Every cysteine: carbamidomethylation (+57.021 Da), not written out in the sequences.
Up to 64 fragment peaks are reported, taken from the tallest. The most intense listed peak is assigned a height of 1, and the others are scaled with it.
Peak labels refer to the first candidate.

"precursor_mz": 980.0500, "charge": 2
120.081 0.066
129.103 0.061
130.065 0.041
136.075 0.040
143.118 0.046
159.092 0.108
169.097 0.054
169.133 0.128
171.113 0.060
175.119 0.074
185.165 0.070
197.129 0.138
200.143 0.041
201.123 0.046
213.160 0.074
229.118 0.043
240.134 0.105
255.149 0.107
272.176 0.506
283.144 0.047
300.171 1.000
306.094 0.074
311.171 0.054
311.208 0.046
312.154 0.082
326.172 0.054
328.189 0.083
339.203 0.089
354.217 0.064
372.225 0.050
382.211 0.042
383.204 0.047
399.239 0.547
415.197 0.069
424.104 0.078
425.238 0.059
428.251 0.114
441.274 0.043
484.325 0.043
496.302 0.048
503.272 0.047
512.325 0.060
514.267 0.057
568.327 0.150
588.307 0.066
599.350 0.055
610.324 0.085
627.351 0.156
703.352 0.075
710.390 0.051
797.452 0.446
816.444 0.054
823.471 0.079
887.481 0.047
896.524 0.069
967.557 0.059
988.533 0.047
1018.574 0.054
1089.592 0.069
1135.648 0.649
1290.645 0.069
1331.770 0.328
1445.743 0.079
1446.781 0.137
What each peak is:
  129.103 y1-H2O
  143.118 int. AV-CO
  159.092 imm(W)
  169.097 int. PA
  169.133 int. PV-CO
  171.113 int. AV
  185.165 int. LV-CO
  197.129 int. PV
  201.123 int. ID-CO
  213.160 int. LV
  229.118 int. ID
  240.134 int. PAA
  272.176 a2
  300.171 b2
  312.154 int. DPV
  326.172 int. IDP
  328.189 int. VID
  339.203 int. VPAA
  372.225 y4
  399.239 b3
  425.238 int. VIDP
  441.274 int. LVID
  484.325 a4
  512.325 b4
  568.327 y12++
  599.350 y6
  627.351 b5
  797.452 y8
  823.471 b7
  896.524 y9
  967.557 y10
  1135.648 y12
  1331.770 y14
Peptide: WLVIDPVPAAVPTQVAGPK picked at isotope +1 (fairly confident)
Explained intensity: 74% | Backbone bonds with an ion: 10 of 18 | Species: Homo sapiens | Neutral mass: 1958.085 Da (M+1 peak) | Stretches of unproven order: W1-L2, P6-V7, P8-A9, P12-T13, Q14-V15, A16-K19

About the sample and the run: Sample origin: Homo sapiens. Experimental condition: material: prostate tissue, formalin-fixed paraffin-embedded; method: Super-SILAC spike-in standard, SAX fractionation, Q Exactive; extract: whole cell protein extract, FASP digest. Proteins were cut into peptides with trypsin. Fragmented using HCD.